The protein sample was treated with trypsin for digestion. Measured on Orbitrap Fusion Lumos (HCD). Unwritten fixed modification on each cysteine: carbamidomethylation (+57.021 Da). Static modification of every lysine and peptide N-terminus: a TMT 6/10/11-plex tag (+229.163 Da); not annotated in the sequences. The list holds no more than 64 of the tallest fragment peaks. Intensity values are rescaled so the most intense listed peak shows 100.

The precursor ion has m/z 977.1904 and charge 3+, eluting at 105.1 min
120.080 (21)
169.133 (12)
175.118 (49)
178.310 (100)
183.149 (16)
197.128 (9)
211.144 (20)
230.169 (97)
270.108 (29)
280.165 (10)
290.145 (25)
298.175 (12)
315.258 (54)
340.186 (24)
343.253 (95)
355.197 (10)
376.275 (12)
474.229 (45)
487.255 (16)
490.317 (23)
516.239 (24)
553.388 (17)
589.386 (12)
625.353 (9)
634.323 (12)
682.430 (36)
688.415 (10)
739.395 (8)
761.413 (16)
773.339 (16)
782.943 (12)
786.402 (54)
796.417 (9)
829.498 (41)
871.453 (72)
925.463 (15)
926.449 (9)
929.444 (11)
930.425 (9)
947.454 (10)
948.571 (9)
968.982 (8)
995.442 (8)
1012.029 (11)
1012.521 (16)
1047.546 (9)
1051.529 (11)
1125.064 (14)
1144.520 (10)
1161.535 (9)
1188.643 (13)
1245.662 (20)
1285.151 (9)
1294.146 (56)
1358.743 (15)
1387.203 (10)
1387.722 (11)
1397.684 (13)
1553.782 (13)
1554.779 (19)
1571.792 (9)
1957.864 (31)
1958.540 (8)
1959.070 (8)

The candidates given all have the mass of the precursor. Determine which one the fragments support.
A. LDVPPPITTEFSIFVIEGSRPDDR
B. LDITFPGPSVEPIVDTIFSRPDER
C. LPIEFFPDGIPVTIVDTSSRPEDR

LPIEFFPDGIPVTIVDTSSRPEDR, labeled C. Matched b and y fragment ions: 4 for A, 4 for B and 17 for C.

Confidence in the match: high, 99%
Explained peaks: y1+ (175.118); y2+ (290.145); y4+ (516.239); y8+ (947.454); y8++ (474.229); y10+ (1161.535); y14+ (1571.792); y14++ (786.402); y16++ (871.453); y23++ (1294.146); b1+ (343.253); b3+ (553.388); b4+ (682.430); b5+ (829.498); b8+ (1188.643); b9+ (1245.662); b10+ (1358.743); y8-H2O+ (929.444); y8-NH3+ (930.425); y10-NH3+ (1144.520); y14-H2O+ (1553.782); y14-NH3+ (1554.779); y18-NH3++ (968.982); y23-H2O++ (1285.151); a1+ (315.258); int(PV-CO) (169.133); int(PI-CO) (183.149); int(PV) (197.128); int(PI) (211.144); int(PDG) (270.108); int(PVT-H2O) (280.165); int(PVT) (298.175); int(PIE) (340.186); int(PIEF) (487.255); int(PVTIVD) (625.353); int(PIEFF) (634.323); immonium F (120.080); whole tag (230.169)